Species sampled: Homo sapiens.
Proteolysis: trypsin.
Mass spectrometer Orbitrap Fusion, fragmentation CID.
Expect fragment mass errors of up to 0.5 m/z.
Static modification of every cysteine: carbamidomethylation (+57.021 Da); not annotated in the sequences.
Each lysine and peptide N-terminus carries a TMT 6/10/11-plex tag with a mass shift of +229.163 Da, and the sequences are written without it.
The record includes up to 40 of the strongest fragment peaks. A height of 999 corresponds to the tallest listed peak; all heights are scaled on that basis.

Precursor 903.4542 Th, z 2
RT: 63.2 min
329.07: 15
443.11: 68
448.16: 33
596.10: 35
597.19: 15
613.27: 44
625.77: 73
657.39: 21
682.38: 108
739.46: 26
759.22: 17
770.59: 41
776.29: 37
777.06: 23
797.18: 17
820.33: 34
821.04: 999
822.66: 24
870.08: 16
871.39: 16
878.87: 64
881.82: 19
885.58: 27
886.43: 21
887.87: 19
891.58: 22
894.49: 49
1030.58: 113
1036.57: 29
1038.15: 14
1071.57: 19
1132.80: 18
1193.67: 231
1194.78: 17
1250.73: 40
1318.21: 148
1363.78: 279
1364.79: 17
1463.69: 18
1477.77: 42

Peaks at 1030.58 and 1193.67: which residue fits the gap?
The gap amounts to 163.09; the matching residue is tyrosine (Y) at residue mass 163.06.

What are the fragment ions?
443.11 = y3+ +NYF; 613.27 = y5+ +GI; 776.29 = y6+ +Y; 1036.57 = y8+ +EM; 657.39 = b4+; 770.59 = b5+ +L; 1030.58 = b7+ +EM; 1193.67 = b8+ +Y; 1250.73 = b9+ +G; 1363.78 = b10+ +I; 1477.77 = b11+ +N; 894.49 = precursor-H2O++; 1194.78 = b8+ M+1; 1364.79 = b10+ M+1

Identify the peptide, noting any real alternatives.
IAQDLEMYGINYF
P(correct): 0.99
Also possible: none found

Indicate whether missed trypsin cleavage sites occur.
Missed sites: 0.